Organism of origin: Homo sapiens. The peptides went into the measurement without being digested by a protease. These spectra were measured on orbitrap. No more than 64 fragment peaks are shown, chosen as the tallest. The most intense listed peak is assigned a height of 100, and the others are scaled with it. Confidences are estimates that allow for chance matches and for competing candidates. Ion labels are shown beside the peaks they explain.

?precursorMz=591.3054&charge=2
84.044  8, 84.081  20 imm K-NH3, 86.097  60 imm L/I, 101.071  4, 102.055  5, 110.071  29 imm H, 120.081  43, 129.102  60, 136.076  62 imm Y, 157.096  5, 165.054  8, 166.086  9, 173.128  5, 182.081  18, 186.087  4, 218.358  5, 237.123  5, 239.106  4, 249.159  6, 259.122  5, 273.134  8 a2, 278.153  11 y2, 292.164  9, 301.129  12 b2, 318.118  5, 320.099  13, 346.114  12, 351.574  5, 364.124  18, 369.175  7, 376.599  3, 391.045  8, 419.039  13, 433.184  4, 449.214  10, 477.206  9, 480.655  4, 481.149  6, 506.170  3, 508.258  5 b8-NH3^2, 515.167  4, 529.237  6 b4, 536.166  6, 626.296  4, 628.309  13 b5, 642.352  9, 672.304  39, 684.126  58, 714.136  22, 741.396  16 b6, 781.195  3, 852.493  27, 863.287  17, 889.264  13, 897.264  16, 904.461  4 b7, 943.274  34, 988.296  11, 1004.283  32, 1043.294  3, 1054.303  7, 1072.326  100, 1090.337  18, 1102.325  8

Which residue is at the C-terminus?
Methionine, symbol M.

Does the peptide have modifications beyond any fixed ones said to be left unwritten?
Modifications to report: none.

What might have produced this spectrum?
HYLDVLYKM
Est. probability: 0.95
Other candidates: -

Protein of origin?
PMS1 protein homolog 1 (PMS1, P54277), residues 787 to 795.

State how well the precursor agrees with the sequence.
Expected m/z 591.3048; deviation +1.0 ppm.

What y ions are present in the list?
y2.

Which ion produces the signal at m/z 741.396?
m/z 741.396 is identified as b6, representing the first 6 residues (HYLDVL), charge 1+.